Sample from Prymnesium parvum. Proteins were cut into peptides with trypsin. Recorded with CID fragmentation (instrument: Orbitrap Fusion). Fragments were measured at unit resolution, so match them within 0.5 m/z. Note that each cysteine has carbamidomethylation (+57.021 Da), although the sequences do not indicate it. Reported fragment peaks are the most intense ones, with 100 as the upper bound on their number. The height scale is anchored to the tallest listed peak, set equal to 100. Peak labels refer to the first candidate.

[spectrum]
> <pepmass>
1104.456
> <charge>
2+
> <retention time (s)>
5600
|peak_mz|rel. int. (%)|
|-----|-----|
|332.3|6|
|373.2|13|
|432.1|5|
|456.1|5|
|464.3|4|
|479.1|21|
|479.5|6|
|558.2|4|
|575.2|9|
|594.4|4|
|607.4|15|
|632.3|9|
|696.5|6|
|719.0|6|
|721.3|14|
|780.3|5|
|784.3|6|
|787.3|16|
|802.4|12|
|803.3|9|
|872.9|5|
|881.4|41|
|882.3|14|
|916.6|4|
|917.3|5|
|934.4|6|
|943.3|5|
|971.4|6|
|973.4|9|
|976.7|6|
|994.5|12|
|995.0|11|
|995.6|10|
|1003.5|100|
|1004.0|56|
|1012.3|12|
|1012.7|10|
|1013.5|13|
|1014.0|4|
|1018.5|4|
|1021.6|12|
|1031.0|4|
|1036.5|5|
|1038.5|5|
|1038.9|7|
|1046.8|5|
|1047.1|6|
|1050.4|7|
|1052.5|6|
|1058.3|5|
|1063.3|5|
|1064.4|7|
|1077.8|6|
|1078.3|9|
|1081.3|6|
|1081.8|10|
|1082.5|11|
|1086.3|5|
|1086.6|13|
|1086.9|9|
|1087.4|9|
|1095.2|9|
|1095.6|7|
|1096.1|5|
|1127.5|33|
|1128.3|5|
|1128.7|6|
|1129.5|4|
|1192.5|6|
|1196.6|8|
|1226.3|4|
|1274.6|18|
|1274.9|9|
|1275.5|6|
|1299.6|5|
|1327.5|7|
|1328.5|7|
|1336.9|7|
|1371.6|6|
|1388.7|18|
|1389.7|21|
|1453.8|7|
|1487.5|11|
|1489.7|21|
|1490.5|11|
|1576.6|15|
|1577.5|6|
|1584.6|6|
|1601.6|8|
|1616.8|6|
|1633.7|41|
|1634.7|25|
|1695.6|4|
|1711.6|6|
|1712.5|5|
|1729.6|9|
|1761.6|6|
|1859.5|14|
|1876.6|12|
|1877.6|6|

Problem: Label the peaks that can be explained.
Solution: y3 (332.3), y4 (479.1), b5-NH3 (558.2), b5 (575.2), y6 (607.4), b6 (632.3), y7 (721.3), b8-H2O (802.4), y8 (881.4), y8 isotope (882.3), b9-NH3 (917.3), b9 (934.4), y9-H2O or y18-H2O^2+ (994.5), y18^2+ (1003.5), y9 (1012.3), y19^2+ (1047.1), b10-NH3 (1064.4), b10 (1081.3), precursor-H2O^2+ (1095.2), y10 (1127.5), b11 (1196.6), y11 (1274.6), a12 (1299.6), b12 (1327.5), y12-NH3 (1371.6), y12 (1388.7), b13 (1487.5), y13 (1489.7), y13 isotope (1490.5), y14 (1576.6), y14 isotope (1577.5), b14-NH3 (1584.6), b14 (1601.6), y15 (1633.7), y15 isotope (1634.7), b16-H2O (1711.6), b16 (1729.6), b17 (1876.6), b17 isotope (1877.6)

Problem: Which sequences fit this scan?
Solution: DSPFQGSTNFDMCNGAFGQK
Probability: 0.99
Other contenders: none found